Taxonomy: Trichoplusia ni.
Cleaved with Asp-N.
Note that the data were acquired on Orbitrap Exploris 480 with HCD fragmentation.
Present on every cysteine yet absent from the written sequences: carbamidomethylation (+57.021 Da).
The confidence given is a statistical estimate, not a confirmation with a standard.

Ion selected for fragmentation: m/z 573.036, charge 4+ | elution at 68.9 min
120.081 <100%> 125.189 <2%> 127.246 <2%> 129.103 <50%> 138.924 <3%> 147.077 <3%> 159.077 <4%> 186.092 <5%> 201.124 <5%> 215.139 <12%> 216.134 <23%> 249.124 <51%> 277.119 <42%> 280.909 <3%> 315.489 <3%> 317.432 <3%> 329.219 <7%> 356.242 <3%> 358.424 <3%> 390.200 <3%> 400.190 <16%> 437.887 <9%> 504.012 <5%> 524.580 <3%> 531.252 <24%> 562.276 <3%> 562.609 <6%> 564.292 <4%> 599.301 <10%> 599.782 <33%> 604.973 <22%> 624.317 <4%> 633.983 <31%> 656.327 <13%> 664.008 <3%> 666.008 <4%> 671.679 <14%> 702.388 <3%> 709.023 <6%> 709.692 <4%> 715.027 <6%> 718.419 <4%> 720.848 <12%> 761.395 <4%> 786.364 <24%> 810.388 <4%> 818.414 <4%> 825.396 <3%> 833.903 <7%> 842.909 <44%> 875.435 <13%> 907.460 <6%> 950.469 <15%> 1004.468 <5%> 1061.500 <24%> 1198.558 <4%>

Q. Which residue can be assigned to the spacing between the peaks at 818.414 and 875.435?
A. The residue mass of glycine (G) is 57.021, which matches the gap of 57.021.

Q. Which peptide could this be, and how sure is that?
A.
- FEISKLMELHGEGGSGKRGEAG	99%

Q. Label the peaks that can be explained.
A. 120.081 -> imm. F, 147.077 -> y2, 201.124 -> IS internal, 216.134 -> SK internal, 249.124 -> a2, 277.119 -> b2, 329.219 -> ISK internal, 390.200 -> b3, 400.190 -> y13 3+, 437.887 -> y14 3+, 504.012 -> y20 4+, 524.580 -> y16 3+, 531.252 -> y12 2+, 562.276 -> y17 3+, 562.609 -> y17 3+ M+1, 599.782 -> y13 2+, 604.973 -> y18 3+, 633.983 -> y19 3+, 656.327 -> y14 2+, 671.679 -> y20 3+, 715.027 -> b20 3+, 718.419 -> b6, 720.848 -> y15 2+, 761.395 -> y8, 786.364 -> y16 2+, 818.414 -> y9, 833.903 -> y17-H2O 2+, 842.909 -> y17 2+, 875.435 -> y10, 950.469 -> y19 2+, 1004.468 -> y11, 1061.500 -> y12, 1198.558 -> y13